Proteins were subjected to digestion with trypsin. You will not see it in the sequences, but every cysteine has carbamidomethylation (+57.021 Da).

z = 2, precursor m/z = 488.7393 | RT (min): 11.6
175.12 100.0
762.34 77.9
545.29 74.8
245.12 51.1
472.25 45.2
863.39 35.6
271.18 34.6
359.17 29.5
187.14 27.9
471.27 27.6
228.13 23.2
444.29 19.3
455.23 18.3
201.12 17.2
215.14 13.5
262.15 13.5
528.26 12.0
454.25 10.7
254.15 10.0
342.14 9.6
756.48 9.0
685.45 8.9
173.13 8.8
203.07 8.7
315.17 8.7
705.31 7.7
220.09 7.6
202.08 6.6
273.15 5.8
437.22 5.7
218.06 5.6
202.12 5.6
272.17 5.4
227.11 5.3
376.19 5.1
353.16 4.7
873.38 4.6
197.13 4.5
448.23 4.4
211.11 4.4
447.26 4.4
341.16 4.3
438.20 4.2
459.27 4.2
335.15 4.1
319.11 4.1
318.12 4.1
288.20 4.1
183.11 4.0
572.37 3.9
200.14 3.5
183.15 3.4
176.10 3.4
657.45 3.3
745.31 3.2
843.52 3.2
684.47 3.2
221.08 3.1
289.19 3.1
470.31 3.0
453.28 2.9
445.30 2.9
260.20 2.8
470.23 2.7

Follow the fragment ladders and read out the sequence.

For the precursor at m/z 488.7393 in charge state 2+, the neutral mass is 975.464 Da.

y ladder, read from the C-terminal end, beginning with water plus a proton (19.018):
y1 175.12: +156.10 = R
y2 335.15: +160.03 = C(+57.02)
y3 448.23: +113.08 = L/I
y4 545.29: +97.06 = P
y5 705.31: +160.02 = C(+57.02)
y6 762.34: +57.03 = G
y7 863.39: +101.05 = T
From the last y ion to the intact peptide (MH+): 113.08 = L/I

The sequence assigned to this spectrum is LTGCPLCR, and its computed mass is 975.463 Da. Caveat: nothing in these steps tells L from I.

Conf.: high, 99%
Explained peaks: y1 (175.12), y2 (335.15), y3 (448.23), y4 (545.29), y4++ (273.15), y5 (705.31), y5++ (353.16), y6 (762.34), y7 (863.39), b2 (215.14), y2-NH3 (318.12), y4-NH3 (528.26), y6-NH3 (745.31), b2-H2O (197.13), b3-H2O (254.15), a2 (187.14), int GC (218.06), int TGC (319.11)